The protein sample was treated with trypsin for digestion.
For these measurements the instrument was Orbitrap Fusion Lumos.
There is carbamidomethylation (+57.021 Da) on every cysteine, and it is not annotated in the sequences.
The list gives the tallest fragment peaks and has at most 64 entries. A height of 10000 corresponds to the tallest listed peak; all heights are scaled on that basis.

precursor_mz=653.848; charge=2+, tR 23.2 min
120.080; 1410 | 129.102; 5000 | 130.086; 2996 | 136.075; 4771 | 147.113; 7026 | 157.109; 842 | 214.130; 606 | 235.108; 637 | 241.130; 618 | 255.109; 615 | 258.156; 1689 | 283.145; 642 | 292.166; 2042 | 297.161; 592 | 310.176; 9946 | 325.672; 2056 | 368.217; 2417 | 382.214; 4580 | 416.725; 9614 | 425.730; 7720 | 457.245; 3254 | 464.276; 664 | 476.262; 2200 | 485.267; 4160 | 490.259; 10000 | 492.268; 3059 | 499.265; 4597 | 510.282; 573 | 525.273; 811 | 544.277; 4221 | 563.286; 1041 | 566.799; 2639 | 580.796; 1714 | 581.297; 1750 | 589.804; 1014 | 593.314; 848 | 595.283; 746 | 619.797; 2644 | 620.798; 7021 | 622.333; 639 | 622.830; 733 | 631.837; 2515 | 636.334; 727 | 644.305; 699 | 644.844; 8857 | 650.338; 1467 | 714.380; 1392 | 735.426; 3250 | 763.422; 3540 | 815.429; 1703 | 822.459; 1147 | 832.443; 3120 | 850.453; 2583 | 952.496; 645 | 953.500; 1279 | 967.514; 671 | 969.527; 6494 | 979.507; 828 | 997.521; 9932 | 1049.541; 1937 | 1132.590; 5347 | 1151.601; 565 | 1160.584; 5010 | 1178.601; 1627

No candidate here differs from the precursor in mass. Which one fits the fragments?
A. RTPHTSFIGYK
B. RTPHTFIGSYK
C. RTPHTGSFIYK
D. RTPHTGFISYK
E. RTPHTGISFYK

E, RTPHTGISFYK. Count of matched b and y ions: 15 for A, 15 for B, 17 for C, 17 for D and 23 for E.

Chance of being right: 0.99
Assignments: b9-H2O 2+ at 490.259 | y2 at 310.176 | b9 at 997.521 | b8-H2O 2+ at 416.725 | p-H2O 2+ at 644.844 | b8 2+ at 425.730 | y1 at 147.113 | a9 at 969.527 | a10 at 1132.590 | b10 at 1160.584 | y1-H2O at 129.102 | Y immonium at 136.075 | b9 2+ at 499.265 | b7 2+ at 382.214 | y4 at 544.277 | b7 at 763.422 | y3 at 457.245 | a7 at 735.426 | b8-H2O at 832.443 | b4 at 492.268 | y1-NH3 at 130.086 | y10-H2O 2+ at 566.799 | b8 at 850.453 | b6 2+ at 325.672 | y2-H2O at 292.166 | y9 at 1049.541 | b10 2+ iso1 at 581.297 | b10 2+ at 580.796 | y7 at 815.429 | b2 at 258.156 | b6 at 650.338 | F immonium at 120.080 | y6 at 714.380 | a8 at 822.459 | b5 at 593.314 | b9-H2O at 979.507 | y9 2+ at 525.273 | a4 at 464.276 | y8 at 952.496 | int. SF at 235.108 | b2-NH3 at 241.130 | b5 2+ at 297.161